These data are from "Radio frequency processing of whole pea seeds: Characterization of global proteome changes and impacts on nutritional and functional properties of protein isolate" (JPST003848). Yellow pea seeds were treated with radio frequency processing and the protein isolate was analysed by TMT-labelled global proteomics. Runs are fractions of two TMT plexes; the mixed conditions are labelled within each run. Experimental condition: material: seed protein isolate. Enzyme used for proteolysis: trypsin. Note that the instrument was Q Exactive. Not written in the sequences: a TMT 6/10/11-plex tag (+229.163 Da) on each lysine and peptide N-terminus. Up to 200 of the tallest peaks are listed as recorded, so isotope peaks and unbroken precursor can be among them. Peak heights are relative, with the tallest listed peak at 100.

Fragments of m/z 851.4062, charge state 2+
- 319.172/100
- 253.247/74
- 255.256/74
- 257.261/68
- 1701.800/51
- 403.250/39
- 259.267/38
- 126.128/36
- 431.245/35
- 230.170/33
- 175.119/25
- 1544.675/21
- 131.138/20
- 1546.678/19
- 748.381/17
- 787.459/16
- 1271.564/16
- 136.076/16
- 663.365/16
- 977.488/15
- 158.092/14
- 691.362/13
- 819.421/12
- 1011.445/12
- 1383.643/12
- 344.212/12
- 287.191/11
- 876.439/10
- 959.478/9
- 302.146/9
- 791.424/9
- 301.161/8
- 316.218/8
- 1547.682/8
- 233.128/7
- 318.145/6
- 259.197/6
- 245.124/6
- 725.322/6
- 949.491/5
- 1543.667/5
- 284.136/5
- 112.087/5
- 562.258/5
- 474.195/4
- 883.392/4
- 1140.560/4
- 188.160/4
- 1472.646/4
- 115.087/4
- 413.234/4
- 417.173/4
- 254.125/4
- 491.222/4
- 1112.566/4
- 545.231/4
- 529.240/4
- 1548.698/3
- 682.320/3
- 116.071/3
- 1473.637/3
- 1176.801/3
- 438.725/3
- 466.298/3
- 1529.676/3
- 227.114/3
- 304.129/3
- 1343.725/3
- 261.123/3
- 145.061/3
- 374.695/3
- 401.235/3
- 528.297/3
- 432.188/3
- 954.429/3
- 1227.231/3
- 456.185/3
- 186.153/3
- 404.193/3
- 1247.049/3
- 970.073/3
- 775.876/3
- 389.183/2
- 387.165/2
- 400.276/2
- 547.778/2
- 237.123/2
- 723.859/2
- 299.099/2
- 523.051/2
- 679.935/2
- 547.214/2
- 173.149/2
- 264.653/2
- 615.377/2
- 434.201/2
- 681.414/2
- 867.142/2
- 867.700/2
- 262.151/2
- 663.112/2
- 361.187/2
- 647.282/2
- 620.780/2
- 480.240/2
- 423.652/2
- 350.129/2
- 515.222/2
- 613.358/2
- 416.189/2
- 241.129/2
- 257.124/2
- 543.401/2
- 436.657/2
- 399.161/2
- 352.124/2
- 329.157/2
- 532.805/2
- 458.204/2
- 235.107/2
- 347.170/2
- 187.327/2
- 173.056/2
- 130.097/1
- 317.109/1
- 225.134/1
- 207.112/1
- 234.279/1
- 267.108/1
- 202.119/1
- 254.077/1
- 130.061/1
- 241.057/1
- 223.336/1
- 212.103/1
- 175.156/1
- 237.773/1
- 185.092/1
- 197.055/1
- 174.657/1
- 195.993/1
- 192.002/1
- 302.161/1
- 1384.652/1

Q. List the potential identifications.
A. GGSPYGAGTYAGDGSR
Chance of being right: 99%
Runners-up: none close

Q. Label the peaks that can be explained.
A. imm(R-NH3) at 112.087; reporter ion at 126.128; reporter ion at 131.138; imm(Y) at 136.076; internal GS at 145.061; y1-NH3 at 158.092; internal GD at 173.056; y1 at 175.119; internal SP at 185.092; internal YA-CO at 207.112; tag ion at 230.170; internal PY-CO at 233.128; internal YA at 235.107; y2-NH3 at 245.124; a1 at 259.197; internal PY at 261.123; y2 at 262.151; b1 at 287.191; y3-H2O at 301.161; y3-NH3 at 302.146; a2 at 316.218; internal GDGS at 317.109; internal PYG at 318.145; y3 at 319.172; b2 at 344.212; internal PYGA at 389.183; a3 at 403.250; b3-H2O at 413.234; y4-H2O at 416.189; y4-NH3 at 417.173; b3 at 431.245; y4 at 434.201; y5-NH3 at 474.195; y5 at 491.222; b4 at 528.297; y6-NH3 at 545.231; y6 at 562.258; a5 at 663.365; b5 at 691.362; y7 at 725.322; b6 at 748.381; a7 at 791.424; b7 at 819.421; b8 at 876.439; y9 at 883.392; a9 at 949.491; y10 at 954.429; b9-H2O at 959.478; b9 at 977.488; y11 at 1011.445; b10 at 1140.560; y13 at 1271.564; b13 at 1383.643; b13 isotope at 1384.652; prec at 1701.800

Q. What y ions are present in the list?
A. y1, y2, y3, y4, y5, y6, y7, y9, y10, y11 and y13.

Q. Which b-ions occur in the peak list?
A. b1, b2, b3, b4, b5, b6, b7, b8, b9, b10 and b13.

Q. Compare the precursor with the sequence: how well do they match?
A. A theoretical m/z of 851.4051 puts the error at +1.3 ppm.

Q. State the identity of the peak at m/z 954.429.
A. The peak at m/z 954.429 comes from y10, that is, the last 10 residues (AGTYAGDGSR), charge 1+.